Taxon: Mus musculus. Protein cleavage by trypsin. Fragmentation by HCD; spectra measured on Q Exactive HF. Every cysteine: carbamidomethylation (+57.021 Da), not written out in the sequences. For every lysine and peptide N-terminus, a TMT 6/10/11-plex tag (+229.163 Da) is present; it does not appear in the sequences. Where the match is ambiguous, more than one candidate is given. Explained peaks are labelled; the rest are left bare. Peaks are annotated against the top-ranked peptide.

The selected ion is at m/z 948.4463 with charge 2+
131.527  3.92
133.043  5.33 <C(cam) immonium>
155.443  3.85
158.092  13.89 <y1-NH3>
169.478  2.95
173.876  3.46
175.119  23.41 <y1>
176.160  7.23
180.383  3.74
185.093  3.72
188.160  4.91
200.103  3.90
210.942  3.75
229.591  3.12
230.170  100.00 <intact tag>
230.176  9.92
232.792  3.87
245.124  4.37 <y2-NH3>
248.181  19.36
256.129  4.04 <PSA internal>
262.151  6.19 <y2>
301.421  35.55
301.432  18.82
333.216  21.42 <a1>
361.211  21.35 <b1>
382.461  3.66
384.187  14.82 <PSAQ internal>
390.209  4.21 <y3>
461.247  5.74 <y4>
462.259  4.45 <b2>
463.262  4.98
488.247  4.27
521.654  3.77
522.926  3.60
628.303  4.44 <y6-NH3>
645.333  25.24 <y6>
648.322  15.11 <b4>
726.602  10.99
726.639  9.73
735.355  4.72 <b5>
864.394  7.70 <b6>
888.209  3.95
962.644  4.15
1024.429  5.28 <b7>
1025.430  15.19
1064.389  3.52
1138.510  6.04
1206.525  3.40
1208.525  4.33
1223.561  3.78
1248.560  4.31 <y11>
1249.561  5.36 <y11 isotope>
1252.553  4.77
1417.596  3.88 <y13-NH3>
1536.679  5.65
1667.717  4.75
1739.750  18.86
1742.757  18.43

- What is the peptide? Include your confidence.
  - MTGESECLNPSAQSR [0.99]

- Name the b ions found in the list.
  b1, b2, b4, b5, b6 and b7.

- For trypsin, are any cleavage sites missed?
  There are none.

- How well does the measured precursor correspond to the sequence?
  Calculated m/z 948.4431 implies an error of +3.4 ppm.

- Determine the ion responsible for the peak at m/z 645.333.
  m/z 645.333 is identified as y6, representing the last 6 residues (PSAQSR), charge 1+.